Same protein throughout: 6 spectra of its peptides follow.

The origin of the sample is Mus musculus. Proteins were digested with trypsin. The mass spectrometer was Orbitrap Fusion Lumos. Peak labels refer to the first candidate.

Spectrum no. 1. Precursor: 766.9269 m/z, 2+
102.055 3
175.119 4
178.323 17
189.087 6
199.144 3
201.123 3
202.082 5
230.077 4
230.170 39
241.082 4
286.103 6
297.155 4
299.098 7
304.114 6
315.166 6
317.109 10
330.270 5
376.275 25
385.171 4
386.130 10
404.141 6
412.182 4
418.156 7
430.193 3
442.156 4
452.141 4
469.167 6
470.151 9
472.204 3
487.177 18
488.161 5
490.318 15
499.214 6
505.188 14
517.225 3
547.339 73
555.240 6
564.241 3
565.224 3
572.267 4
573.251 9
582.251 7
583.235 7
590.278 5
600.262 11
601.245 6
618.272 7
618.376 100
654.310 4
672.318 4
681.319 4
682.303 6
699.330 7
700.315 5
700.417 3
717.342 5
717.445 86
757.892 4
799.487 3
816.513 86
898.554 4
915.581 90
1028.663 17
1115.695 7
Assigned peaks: b2 at 189.087; internal VV at 199.144; internal SI at 201.123; internal NS at 202.082; internal DN at 230.077; tag ion at 230.170; b3-H2O at 286.103; internal NSI-H2O at 297.155; internal SDN-H2O at 299.098; b3 at 304.114; internal NSI at 315.166; internal SDN at 317.109; y1 at 376.275; internal SDNS at 404.141; b4 at 418.156; internal DNSI at 430.193; b5-H2O at 487.177; b5-NH3 at 488.161; y2 at 490.318; b5 at 505.188; y3 at 547.339; a6 at 590.278; b6-H2O at 600.262; b6-NH3 at 601.245; b6 at 618.272; y4 at 618.376; b7-H2O at 699.330; b7-NH3 at 700.315; y5-NH3 at 700.417; b7 at 717.342; y5 at 717.445; y6-NH3 at 799.487; y6 at 816.513; y7-NH3 at 898.554; y7 at 915.581; y8 at 1028.663; y9 at 1115.695
Match: TSDNSIVVVAGNK[TMT6plex]
Assignment confidence: 99%
Alternative assignments: n/a

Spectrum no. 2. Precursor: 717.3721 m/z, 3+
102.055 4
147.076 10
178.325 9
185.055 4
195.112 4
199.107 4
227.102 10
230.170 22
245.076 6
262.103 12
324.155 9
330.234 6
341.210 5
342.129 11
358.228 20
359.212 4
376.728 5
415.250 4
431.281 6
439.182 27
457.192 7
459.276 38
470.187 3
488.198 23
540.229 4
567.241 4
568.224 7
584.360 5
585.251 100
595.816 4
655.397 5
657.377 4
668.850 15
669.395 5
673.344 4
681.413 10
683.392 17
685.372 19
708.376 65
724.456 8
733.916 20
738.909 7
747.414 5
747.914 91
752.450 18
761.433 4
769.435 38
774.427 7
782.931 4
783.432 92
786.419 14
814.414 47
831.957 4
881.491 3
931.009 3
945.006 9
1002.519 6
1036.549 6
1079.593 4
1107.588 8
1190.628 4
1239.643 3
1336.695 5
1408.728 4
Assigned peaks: Imm-E at 102.055; y1 at 147.076; internal PP at 195.112; internal TP at 199.107; internal PE at 227.102; tag ion at 230.170; y2-NH3 at 245.076; y2 at 262.103; internal EPP at 324.155; a1 at 330.234; internal PED at 342.129; b1 at 358.228; a2 at 431.281; internal PPED at 439.182; internal TPEE at 457.192; b2 at 459.276; y4-H2O at 470.187; y4 at 488.198; y5-H2O at 567.241; y5-NH3 at 568.224; internal PK[TMT6plex]E at 584.360; y5 at 585.251; internal PK[TMT6plex]EA at 655.397; a4 at 657.377; y10^2 at 668.850; internal EPPK[TMT6plex] at 681.413; b8^2 at 683.392; b4 at 685.372; b9-H2O^2 at 738.909; b9^2 at 747.914; internal PPK[TMT6plex]EA at 752.450; b10-H2O^2 at 774.427; b10^2 at 783.432; a5 at 786.419; b5 at 814.414; b11^2 at 831.957; b13^2 at 945.006; b14^2 at 1002.519; y9 at 1239.643; y10 at 1336.695
Match: [TMT6plex]-QTPEEPPK[TMT6plex]EAPPEDQ
Assignment confidence: 99%
Alternative assignments: n/a

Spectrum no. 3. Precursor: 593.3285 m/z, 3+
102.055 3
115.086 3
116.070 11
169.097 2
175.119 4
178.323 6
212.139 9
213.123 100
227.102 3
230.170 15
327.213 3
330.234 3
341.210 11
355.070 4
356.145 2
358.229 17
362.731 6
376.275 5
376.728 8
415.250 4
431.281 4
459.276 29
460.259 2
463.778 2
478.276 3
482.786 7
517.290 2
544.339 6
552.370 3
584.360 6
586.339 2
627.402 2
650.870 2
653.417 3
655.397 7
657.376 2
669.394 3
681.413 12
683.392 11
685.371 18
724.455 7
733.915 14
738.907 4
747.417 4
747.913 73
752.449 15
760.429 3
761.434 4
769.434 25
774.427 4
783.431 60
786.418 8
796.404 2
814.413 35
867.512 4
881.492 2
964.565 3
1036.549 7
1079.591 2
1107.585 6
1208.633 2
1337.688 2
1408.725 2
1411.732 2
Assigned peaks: Imm-E at 102.055; y1 at 116.070; internal AP at 169.097; y2 at 213.123; internal PE at 227.102; tag ion at 230.170; a1 at 330.234; internal PEE at 356.145; b1 at 358.229; y5-H2O^2 at 376.728; a2 at 431.281; b2 at 459.276; y7^2 at 482.786; internal PPK[TMT6plex] at 552.370; internal PK[TMT6plex]E at 584.360; internal PK[TMT6plex]EA at 655.397; a4 at 657.376; internal EPPK[TMT6plex] at 681.413; b8^2 at 683.392; b4 at 685.371; b9-H2O^2 at 738.907; b9^2 at 747.913; y5-H2O at 752.449; b10-H2O^2 at 774.427; b10^2 at 783.431; a5 at 786.418; b5-H2O at 796.404; b5 at 814.413; y6 at 867.512; y7 at 964.565
Match: [TMT6plex]-QTPEEPPK[TMT6plex]EAPP
Assignment confidence: 99%
Alternative assignments: n/a

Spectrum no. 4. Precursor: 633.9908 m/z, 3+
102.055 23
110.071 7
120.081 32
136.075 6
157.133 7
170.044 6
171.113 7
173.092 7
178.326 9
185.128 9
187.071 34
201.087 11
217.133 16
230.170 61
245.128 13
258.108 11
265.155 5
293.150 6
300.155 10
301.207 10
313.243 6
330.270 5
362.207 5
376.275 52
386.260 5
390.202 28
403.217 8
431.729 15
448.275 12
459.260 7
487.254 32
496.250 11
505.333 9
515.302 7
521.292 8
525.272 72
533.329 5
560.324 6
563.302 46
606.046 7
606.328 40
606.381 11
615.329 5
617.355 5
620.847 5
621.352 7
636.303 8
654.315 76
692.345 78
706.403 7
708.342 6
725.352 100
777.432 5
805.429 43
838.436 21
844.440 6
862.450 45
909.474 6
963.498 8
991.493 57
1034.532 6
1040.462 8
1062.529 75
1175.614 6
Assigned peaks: Imm-E at 102.055; Imm-F at 120.081; internal AL-CO at 157.133; internal LG at 171.113; internal EA-CO at 173.092; internal AL at 185.128; internal GE at 187.071; internal EA at 201.087; tag ion at 230.170; internal GEA at 258.108; internal ELG at 300.155; b1 at 301.207; y1 at 376.275; b2 at 448.275; y2 at 525.272; b3 at 563.302; y3-H2O at 636.303; y3 at 654.315; b4 at 692.345; y4 at 725.352; a5 at 777.432; b5 at 805.429; y5 at 838.436; b6-H2O at 844.440; b6 at 862.450; y6 at 909.474; a7 at 963.498; b7 at 991.493; a8 at 1034.532; b8 at 1062.529; b9 at 1175.614
Match: [TMT6plex]-AFN[Deamidated]ELGEALAEC[Methylthio]K[TMT6plex]
Assignment confidence: 99%
Alternative assignments: n/a

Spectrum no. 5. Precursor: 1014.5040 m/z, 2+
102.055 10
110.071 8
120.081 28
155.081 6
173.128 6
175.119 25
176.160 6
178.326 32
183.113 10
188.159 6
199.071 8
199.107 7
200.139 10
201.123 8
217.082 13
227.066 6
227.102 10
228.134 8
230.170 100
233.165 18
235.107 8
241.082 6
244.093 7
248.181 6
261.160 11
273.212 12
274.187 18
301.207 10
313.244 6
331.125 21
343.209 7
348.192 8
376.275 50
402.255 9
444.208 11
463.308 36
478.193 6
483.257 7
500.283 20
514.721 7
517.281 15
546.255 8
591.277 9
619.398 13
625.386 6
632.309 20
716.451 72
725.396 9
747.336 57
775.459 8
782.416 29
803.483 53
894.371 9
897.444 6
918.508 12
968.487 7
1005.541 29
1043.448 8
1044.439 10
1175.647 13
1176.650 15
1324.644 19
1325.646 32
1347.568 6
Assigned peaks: Imm-E at 102.055; Imm-F at 120.081; tag ion at 230.170; a2 at 233.165; b2 at 261.160; internal SEN at 331.125; b3 at 348.192; y1 at 376.275; internal SENI at 444.208; y2 at 463.308; internal FSEN at 478.193; b5 at 591.277; y4 at 619.398; y5 at 716.451; y6 at 803.483; y7 at 918.508; y8 at 1005.541; y10 at 1175.647; y10 iso1 at 1176.650; y11 at 1324.644
Match: IFSENIC[Methylthio]GLSDSPGVSK[TMT6plex]
Assignment confidence: 99%
Alternative assignments: n/a

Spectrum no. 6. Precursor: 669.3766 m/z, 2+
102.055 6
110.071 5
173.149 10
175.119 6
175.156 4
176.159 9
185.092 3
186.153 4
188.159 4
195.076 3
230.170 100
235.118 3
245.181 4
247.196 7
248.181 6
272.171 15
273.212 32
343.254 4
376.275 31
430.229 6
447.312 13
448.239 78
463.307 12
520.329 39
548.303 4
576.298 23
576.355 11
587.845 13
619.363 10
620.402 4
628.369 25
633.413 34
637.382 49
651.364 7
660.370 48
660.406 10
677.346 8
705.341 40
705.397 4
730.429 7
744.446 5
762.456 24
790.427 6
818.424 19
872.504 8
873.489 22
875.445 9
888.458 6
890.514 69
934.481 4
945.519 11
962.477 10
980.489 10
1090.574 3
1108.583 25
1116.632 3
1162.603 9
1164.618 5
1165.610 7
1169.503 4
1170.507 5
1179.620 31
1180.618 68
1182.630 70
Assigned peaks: Imm-E at 102.055; tag ion at 230.170; y1 at 376.275; b1 at 448.239; y2 at 463.307; y3 at 520.329; a2 at 548.303; b2 at 576.298; y4 at 633.413; precursor-H2O^2 at 660.370; a3 at 677.346; b3 at 705.341; y5-H2O at 744.446; y5 at 762.456; a4 at 790.427; b4 at 818.424; y6-H2O at 872.504; y6-NH3 at 873.489; b5 at 875.445; y6 at 890.514; a6 at 934.481; b6 at 962.477
Match: [TMT6plex]-W[Dioxidation]QELGSK[TMT6plex]
Assignment confidence: 90%
Alternative assignments: n/a

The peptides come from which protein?
Myosin-binding protein C, fast-type (Mybpc2, Q5XKE0).

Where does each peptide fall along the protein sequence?
QTPEEPPKEAPP (25-36), QTPEEPPKEAPPEDQ (25-39), WQELGSK (89-95), TSDNSIVVVAGNK (544-556), IFSENICGLSDSPGVSK (1001-1017), AFNELGEALAECK (1117-1129).

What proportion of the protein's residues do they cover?
6% of the protein: 65 of 1136 residues.